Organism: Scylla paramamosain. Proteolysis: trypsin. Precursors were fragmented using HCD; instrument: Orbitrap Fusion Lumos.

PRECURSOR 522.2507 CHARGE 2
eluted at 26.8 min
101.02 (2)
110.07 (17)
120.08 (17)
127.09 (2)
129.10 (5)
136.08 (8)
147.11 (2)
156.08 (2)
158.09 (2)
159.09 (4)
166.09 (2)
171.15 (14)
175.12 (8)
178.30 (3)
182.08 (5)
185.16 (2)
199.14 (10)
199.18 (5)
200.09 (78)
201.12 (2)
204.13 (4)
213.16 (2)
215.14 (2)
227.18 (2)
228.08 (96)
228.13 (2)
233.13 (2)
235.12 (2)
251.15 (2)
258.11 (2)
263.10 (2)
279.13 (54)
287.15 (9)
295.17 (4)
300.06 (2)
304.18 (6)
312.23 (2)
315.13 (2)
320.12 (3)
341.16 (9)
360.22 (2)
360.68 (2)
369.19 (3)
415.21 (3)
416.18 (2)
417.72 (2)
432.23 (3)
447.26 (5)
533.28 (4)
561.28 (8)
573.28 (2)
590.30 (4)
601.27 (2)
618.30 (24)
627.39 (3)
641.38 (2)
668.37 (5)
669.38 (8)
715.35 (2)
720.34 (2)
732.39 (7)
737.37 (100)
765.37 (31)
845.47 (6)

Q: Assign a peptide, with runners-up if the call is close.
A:
  FRQEGFPY [99%]

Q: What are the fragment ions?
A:
120.08 → Imm-F
136.08 → Imm-Y
182.08 → y(1)
279.13 → y(2)
287.15 → b(2)-NH3
304.18 → b(2)
315.13 → int QEG
415.21 → b(3)-NH3
432.23 → b(3)
533.28 → a(4)
561.28 → b(4)
590.30 → a(5)
601.27 → b(5)-NH3
618.30 → b(5)
737.37 → a(6)
765.37 → b(6)

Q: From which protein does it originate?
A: Clotting protein (A0A3G1VUM8), residues 84 to 91; the same sequence is also encoded elsewhere (other genes: 1).

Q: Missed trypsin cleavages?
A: 1 (after R2).

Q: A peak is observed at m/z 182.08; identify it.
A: At m/z 182.08 the ion is y(1), which denotes the last residue (Y), charge 1+.

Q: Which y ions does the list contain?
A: y1 and y2.